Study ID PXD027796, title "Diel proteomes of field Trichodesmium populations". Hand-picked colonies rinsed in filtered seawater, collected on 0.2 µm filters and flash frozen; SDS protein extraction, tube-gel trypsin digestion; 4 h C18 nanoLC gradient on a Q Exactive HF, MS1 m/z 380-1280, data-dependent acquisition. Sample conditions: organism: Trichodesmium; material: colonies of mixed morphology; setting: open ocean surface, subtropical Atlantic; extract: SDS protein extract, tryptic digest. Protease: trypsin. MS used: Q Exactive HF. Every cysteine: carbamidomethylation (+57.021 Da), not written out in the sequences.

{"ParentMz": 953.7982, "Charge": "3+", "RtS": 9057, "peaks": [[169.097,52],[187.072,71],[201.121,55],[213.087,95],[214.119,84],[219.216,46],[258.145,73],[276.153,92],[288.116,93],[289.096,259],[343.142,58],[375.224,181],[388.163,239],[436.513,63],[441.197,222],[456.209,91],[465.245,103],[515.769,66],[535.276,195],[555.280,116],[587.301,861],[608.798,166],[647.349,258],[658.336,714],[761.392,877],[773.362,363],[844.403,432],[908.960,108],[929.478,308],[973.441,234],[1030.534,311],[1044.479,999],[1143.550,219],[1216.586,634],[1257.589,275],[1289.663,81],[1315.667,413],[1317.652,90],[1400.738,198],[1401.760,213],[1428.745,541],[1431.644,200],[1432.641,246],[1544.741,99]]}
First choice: none found